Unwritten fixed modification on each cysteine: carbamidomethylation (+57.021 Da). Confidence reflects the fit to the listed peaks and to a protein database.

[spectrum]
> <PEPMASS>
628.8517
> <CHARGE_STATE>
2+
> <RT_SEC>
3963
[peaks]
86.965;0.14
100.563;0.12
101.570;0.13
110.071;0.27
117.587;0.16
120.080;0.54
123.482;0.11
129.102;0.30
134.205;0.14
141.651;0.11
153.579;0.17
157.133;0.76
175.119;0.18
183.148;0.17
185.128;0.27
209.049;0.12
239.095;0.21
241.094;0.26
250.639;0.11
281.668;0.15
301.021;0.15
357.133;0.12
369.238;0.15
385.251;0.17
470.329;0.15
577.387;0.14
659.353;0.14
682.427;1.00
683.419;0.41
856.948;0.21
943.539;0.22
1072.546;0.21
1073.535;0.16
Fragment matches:
175.119  y1 +R
385.251  y3 +PL
682.427  y6 +PIS
943.539  y8 +NF
185.128  b2 +AI
157.133  a2
120.080  immonium F
Assignment: AIENFPISPLR
Assignment confidence: near certain
Modifications: none | Molecular formula: C58H93N15O16 | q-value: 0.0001 | Order taken from the database: A1-I2, N4-F5, P6-S8, P9-L10

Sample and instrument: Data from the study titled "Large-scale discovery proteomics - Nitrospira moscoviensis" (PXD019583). The analysed material came from Nitrospira moscoviensis. Sample details: run type: fraction series; strain: M-1; genome: NZ_CP011801.1; material: cells; medium: NOB mineral salts medium with nitrite; setting: membrane bioreactor, steady state; extract: soluble protein fraction, high pH reversed-phase fractionated; fraction: high pH fraction 7. Proteolysis: trypsin. The spectra were recorded on Q Exactive.